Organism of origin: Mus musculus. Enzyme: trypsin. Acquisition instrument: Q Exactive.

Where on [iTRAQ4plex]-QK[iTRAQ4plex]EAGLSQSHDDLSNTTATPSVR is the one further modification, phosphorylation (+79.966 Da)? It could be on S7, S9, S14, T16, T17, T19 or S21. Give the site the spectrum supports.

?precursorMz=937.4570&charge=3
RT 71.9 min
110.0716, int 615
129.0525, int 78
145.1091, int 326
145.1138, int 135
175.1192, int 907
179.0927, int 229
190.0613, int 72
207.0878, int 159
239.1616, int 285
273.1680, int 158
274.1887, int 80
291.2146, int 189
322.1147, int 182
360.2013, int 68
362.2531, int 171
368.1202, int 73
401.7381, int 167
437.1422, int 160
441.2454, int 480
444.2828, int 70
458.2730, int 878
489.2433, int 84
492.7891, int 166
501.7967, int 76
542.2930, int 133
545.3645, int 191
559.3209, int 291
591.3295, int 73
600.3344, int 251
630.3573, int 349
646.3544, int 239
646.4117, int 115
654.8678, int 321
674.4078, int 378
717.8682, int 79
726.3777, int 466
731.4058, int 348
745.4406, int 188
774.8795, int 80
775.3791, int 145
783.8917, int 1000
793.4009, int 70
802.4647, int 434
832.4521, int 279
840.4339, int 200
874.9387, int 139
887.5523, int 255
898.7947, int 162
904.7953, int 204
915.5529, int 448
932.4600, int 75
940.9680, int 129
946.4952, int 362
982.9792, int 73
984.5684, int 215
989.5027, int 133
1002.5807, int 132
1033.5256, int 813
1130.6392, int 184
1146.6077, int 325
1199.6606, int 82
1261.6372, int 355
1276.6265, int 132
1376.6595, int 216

S9 fits b7++ at 501.7967, b7 at 1002.5807 and b8 at 1130.6392; the alternative, S7, fails to. Compatible with y10 at 1033.5256, y11 at 1146.6077 and y12 at 1261.6372: S9. Not compatible: S14. Fits S9, not T16: y9 at 946.4952, y10 at 1033.5256 and y12 at 1261.6372. S9 is the site: [iTRAQ4plex]-QK[iTRAQ4plex]EAGLSQS[Phospho]HDDLSNTTATPSVR.

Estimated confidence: confident
Labelled peaks: 110.07 is immonium H, 145.11 is cleaved tag, 175.12 is y1, 273.17 is b1, 274.19 is y2, 368.12 is int(HDD), 401.74 is b5++, 441.25 is y4-NH3, 458.27 is y4, 492.79 is b7-H2O++, 501.80 is b7++, 542.29 is y5-NH3, 545.36 is b2, 559.32 is y5, 600.33 is b9-H3PO4++, 630.36 is y6, 646.41 is a3, 674.41 is b3, 726.38 is b11-H3PO4++, 731.41 is y7, 745.44 is b4, 783.89 is b12-H3PO4++, 802.46 is b5, 832.45 is y8, 840.43 is b13-H3PO4++, 887.55 is a6, 904.80 is parent-H3PO4+++, 915.55 is b6, 940.97 is b15-H3PO4++, 946.50 is y9, 984.57 is b7-H2O, 1002.58 is b7, 1033.53 is y10, 1130.64 is b8, 1146.61 is y11, 1199.66 is b9-H3PO4, 1261.64 is y12, 1376.66 is y13